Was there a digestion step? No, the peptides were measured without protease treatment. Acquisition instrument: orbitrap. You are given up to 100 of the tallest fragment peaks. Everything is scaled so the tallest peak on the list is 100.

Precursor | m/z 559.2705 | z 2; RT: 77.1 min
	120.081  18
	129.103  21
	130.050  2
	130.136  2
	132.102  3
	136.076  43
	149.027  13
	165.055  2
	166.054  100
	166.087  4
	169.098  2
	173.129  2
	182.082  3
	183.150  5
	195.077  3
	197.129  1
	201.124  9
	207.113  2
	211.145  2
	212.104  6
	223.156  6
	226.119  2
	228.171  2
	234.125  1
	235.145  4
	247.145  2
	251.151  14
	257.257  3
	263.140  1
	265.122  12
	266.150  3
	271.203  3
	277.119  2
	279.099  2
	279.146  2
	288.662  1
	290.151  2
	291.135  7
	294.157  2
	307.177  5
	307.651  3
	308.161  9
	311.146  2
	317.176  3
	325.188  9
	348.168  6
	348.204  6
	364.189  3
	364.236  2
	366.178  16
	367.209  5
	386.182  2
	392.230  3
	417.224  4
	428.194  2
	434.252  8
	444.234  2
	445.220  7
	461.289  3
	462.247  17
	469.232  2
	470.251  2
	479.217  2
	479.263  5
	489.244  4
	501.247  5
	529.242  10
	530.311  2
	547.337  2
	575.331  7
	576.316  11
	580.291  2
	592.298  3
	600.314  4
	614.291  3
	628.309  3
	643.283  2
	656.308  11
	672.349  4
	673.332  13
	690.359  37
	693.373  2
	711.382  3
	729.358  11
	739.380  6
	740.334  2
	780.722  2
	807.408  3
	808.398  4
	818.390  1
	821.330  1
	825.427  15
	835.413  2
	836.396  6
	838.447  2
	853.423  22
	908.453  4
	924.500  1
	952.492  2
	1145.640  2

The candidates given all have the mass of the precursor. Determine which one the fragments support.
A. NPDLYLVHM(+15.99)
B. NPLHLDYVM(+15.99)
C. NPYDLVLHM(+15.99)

Candidate B: NPLHLDYVM(+15.99). Matched b and y ions stand at 3 for A, 9 for B and 3 for C.

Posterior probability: 99%
Marked peaks: 166.054 y1 | 265.122 y2 | 212.104 b2 | 325.188 b3 | 462.247 b4 | 575.331 b5 | 690.359 b6 | 853.423 b7 | 952.492 b8 | 201.124 y2-CH4SO | 364.189 y3-CH4SO | 479.217 y4-CH4SO | 592.298 y5-CH4SO | 729.358 y6-CH4SO | 195.077 b2-NH3 | 307.177 b3-H2O | 308.161 b3-NH3 | 444.234 b4-H2O | 445.220 b4-NH3 | 672.349 b6-H2O | 673.332 b6-NH3 | 835.413 b7-H2O | 836.396 b7-NH3 | 434.252 a4 | 547.337 a5 | 825.427 a7 | 924.500 a8 | 183.150 int PL-CO | 211.145 int PL | 223.156 int LH-CO | 235.145 int YV-CO | 251.151 int LH | 263.140 int YV | 279.099 int DY | 348.204 int PLH | 364.236 int LHL | 366.178 int HLD | 461.289 int PLHL | 479.263 int LHLD | 529.242 int HLDY | 576.316 int PLHLD | 739.380 int PLHLDY | 136.076 immonium Y